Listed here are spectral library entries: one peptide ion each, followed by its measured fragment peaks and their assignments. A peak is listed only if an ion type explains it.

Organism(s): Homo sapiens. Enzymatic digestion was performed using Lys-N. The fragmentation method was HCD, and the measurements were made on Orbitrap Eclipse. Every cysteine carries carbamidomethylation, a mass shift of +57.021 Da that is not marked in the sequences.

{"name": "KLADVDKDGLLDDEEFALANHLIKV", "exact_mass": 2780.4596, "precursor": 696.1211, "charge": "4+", "mz": [120.081,242.185,246.181,305.212,359.266,374.120,428.249,436.230,454.291,478.280,527.318,563.339,609.412,642.346,691.868,699.860,723.451,755.385,755.869,764.382,764.880,770.714,794.486,808.408,819.907,820.395,828.899,863.952,885.465,902.433,902.939,907.570,937.953,978.611,1125.676], "intensity": [1.00,0.10,0.54,0.09,0.09,0.10,0.10,0.18,0.12,0.12,0.14,0.10,0.09,0.37,0.09,0.24,0.19,0.19,0.12,0.20,0.25,0.18,0.46,0.12,0.09,0.15,0.65,0.10,0.11,0.18,0.24,0.37,0.20,0.30,0.22], "ann": ["F immonium","b2","y2","y5 2+","y3","internal DEE","b4","internal LANH","y8 2+","internal NHLI","b5","y10 2+","y5","b6","precursor-NH3 4+","b13 2+","y6","b14-H2O 2+","b14-NH3 2+","b14 2+","b14 2+ M+1","b21 3+","y7","b22 3+","b15-H2O 2+","b15-NH3 2+","b15 2+","y15 2+","b8","b16 2+","b16 2+ M+1","y8","b17 2+","y9","y10"]}
Posterior probability: 99%

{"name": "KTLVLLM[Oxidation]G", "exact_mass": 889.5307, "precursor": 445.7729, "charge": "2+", "mz": [159.076,205.063,212.139,223.074,230.149,272.160,314.207,326.242,336.158,343.234,374.210,385.243,413.774,414.304,424.290,427.292,439.330,442.304,484.311,527.392,537.376,555.386,597.395,640.472,650.454,668.469,698.442], "intensity": [0.57,0.09,0.06,0.89,0.07,0.09,0.13,0.10,0.19,0.08,0.06,0.08,0.17,0.04,0.05,0.07,0.06,0.26,0.07,0.13,0.08,0.89,0.14,0.17,0.16,1.00,0.26], "ann": ["y2-CH4SO","y2-H2O","b2-H2O","y2","b2","y3-CH4SO","internal TLV","internal LVL","y3","b3","internal LLM[Oxidation]","y4-CH4SO","precursor-CH4SO 2+","a4","b4-H2O","internal TLVL","internal LVLL","b4","y5-CH4SO","a5","b5-H2O","b5","y6-CH4SO","a6","b6-H2O","b6","y7-CH4SO"]}
Posterior probability: 99%

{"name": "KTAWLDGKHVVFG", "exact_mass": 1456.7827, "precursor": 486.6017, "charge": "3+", "mz": [120.081,159.092,173.093,223.107,403.237,510.272,519.276,560.305,568.816,579.319,609.829,618.351,715.374,858.450,900.502], "intensity": [1.00,0.06,0.03,0.35,0.03,0.16,0.08,0.06,0.24,0.04,0.05,0.06,0.04,0.03,0.07], "ann": ["F immonium","W immonium","internal TA","y2","y4-H2O","b9-H2O 2+","b9 2+","b10-NH3 2+","b10 2+","y10 2+","b11-NH3 2+","b11 2+","b6","y8","b8"]}
Posterior probability: 99%

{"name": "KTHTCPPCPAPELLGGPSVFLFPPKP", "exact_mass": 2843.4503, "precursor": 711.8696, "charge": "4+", "mz": [120.081,219.639,227.102,233.165,261.159,323.207,340.186,341.219,438.270,470.272,491.713,566.751,575.755,585.338,628.287,688.804,698.420,736.351,745.353,801.889,822.387,830.402,845.495,858.913,941.942,950.954,982.420,991.484,1000.496,1074.029,1128.644,1150.502,1242.692], "intensity": [0.65,0.10,0.14,0.10,0.08,0.39,0.14,0.10,1.00,0.06,0.17,0.06,0.20,0.23,0.14,0.18,0.10,0.07,0.25,0.15,0.07,0.09,0.22,0.18,0.23,0.08,0.10,0.11,0.15,0.10,0.08,0.20,0.12], "ann": ["F immonium","y4 2+","internal PE","internal FL-CO","internal FL","y3-H2O","internal PEL","y3","y4","internal FPPK","b8 2+","b10-H2O 2+","b10 2+","y5","b5","b12 2+","y6","b13-H2O 2+","b13 2+","b14 2+","b7","b15 2+","y7","b16 2+","b18-H2O 2+","b18 2+","b8","b19-H2O 2+","b19 2+","b20 2+","y10","b10","y12"]}
Posterior probability: 99%